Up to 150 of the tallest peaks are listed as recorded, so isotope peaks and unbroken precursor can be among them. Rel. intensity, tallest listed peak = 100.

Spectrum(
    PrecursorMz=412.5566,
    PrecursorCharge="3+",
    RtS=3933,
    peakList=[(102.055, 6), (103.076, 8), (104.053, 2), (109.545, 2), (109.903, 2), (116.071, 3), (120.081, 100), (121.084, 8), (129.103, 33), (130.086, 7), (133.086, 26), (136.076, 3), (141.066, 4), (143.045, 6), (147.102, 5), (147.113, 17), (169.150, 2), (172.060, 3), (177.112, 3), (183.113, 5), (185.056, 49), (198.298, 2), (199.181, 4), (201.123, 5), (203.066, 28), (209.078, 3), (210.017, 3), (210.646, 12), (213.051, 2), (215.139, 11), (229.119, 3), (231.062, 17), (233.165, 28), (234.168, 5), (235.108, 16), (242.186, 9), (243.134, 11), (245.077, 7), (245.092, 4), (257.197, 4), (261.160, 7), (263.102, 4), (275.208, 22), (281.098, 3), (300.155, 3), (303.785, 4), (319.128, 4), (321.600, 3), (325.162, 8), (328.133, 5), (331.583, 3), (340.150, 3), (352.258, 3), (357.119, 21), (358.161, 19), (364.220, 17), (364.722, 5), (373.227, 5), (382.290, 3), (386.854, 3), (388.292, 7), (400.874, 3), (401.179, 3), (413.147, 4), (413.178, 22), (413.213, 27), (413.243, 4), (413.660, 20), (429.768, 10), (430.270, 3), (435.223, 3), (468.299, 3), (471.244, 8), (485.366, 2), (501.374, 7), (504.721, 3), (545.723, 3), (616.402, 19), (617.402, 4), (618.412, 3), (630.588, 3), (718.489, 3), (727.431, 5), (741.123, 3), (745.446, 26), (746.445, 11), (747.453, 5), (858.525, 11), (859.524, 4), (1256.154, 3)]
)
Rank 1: DDFLEDLIKK - 99%
Formula: C56H90N12O19 | Calculated monoisotopic mass: 1234.6445 Da | Precursor mass error: +2.8 ppm | Stretches of unproven order: none
Identified fragments: 147.113 y(1); 275.208 y(2); 388.292 y(3); 501.374 y(4); 616.402 y(5); 745.446 y(6); 373.227 y(6)^2+; 858.525 y(7); 429.768 y(7)^2+; 231.062 b(2); 129.103 y(1)-H2O; 130.086 y(1)-NH3; 257.197 y(2)-H2O; 727.431 y(6)-H2O; 364.220 y(6)-H2O^2+; 213.051 b(2)-H2O; 203.066 a(2); 201.123 int(DL-CO); 215.139 int(LE-CO); 229.119 int(DL); 233.165 int(FL-CO); 235.108 int(DF-CO); 242.186 int(IK); 243.134 int(LE); 245.077 int(ED); 261.160 int(FL); 263.102 int(DF); 340.150 int(LED-H2O); 358.161 int(LED); 471.244 int(LEDL); 102.055 imm E; 120.081 imm F; 121.084 imm F iso1; 234.168 int(FL-CO) iso1; 364.722 y(6)-H2O^2+ iso1; 430.270 y(7)^2+ iso1; 617.402 y(5) iso1; 746.445 y(6) iso1; 747.453 y(6) iso2; 859.524 y(7) iso1

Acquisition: The sample comes from Actinia fragacea. Digestion of the proteins employed trypsin. Fragmentation was carried out by HCD, with Q Exactive HF as the instrument.